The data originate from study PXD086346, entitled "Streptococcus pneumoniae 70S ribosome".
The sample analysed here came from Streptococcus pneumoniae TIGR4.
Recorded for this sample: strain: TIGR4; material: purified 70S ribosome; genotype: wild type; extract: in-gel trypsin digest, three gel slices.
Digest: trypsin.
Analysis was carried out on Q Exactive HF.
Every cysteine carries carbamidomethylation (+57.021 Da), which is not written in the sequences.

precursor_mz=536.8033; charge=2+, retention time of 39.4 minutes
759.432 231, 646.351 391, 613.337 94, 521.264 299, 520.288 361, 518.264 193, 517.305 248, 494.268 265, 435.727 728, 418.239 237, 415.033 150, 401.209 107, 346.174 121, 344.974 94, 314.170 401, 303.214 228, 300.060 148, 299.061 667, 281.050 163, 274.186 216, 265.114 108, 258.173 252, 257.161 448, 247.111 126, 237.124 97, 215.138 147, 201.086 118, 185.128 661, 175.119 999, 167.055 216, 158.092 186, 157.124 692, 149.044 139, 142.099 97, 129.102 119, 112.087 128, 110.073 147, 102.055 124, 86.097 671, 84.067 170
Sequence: LAEIEVN[+0.9840]RK, probability 0.95
Modified residues: deamidation on N7
Theoretical neutral mass: 1071.5924 Da
Backbone bonds with an ion: 6 of 8
Peak assignments:
759.432 231 y_6, 646.351 391 y_5, 613.337 94 unassigned, 521.264 299 unassigned, 520.288 361 unassigned, 518.264 193 unassigned, 517.305 248 y_4, 494.268 265 unassigned, 435.727 728 unassigned, 418.239 237 y_3, 415.033 150 unassigned, 401.209 107 y_3-NH3, 346.174 121 unassigned, 344.974 94 unassigned, 314.170 401 b_3, 303.214 228 y_2, 300.060 148 unassigned, 299.061 667 unassigned, 281.050 163 unassigned, 274.186 216 unassigned, 265.114 108 unassigned, 258.173 252 unassigned, 257.161 448 unassigned, 247.111 126 unassigned, 237.124 97 unassigned, 215.138 147 unassigned, 201.086 118 unassigned, 185.128 661 b_2, 175.119 999 unassigned, 167.055 216 unassigned, 158.092 186 unassigned, 157.124 692 unassigned, 149.044 139 unassigned, 142.099 97 unassigned, 129.102 119 y_1-H2O, 112.087 128 immonium R-NH3, 110.073 147 unassigned, 102.055 124 immonium E, 86.097 671 immonium L/I, 84.067 170 unassigned